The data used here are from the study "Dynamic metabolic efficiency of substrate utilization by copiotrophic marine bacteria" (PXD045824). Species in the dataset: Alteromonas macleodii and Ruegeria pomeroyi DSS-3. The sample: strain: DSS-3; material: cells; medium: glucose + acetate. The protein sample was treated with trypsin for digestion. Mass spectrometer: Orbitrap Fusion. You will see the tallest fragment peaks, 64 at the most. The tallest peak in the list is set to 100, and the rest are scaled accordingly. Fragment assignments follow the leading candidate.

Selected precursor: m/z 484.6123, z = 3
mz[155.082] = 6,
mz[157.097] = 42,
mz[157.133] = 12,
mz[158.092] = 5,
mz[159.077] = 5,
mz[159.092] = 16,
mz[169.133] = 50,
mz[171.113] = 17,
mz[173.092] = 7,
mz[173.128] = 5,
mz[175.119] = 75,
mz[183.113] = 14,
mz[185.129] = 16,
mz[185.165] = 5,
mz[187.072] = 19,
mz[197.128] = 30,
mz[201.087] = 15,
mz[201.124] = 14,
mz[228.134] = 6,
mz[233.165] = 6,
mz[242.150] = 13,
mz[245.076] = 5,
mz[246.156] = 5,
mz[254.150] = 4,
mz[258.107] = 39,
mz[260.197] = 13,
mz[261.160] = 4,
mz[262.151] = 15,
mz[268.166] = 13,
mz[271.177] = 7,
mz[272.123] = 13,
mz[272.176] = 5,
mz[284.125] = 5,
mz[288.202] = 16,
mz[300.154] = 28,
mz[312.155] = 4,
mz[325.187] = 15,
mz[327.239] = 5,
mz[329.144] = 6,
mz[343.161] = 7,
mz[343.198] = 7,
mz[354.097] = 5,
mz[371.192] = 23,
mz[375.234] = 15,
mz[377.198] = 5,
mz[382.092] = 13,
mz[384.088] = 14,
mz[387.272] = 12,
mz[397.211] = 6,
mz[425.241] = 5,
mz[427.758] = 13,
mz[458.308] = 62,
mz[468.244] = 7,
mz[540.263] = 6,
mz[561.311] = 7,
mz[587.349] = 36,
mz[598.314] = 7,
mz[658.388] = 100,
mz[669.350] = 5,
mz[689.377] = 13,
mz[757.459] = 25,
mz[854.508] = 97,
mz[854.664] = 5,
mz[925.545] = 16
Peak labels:
| m/z | ion |
|---|---|
| 658.388 | y6 |
| 854.508 | y8 |
| 175.119 | y1 |
| 458.308 | y4 |
| 169.133 | PV-CO internal |
| 157.097 | b2 |
| 258.107 | ADA internal |
| 587.349 | y5 |
| 197.128 | PV internal |
| 300.154 | DAL internal |
| 757.459 | y7 |
| 371.192 | ADAL internal |
| 187.072 | AD internal |
| 171.113 | VA internal |
| 288.202 | y2 |
| 185.129 | AL internal |
| 925.545 | y9 |
| 201.087 | AE internal |
| 268.166 | APV internal |
| 427.758 | y8 2+ |
| 272.123 | AEA internal |
| 157.133 | AL-CO internal |
| 387.272 | y3 |
| 173.092 | AE-CO internal |
| 598.314 | b7 |
| 343.161 | b4 |
| 468.244 | PVAEA internal |
| 271.177 | y2-NH3 |
| 228.134 | b3 |
| 397.211 | PVAE internal |
| 159.077 | AD-CO internal |
| 158.092 | y1-NH3 |
Interpretation: GVADALAPVAEAVIR
Confidence: almost certain, 99%
Other candidates: none close
Mods: none
Chemical formula: C64H110N18O20
Monoisotopic mass: 1450.8144 Da
Explained intensity: 76%
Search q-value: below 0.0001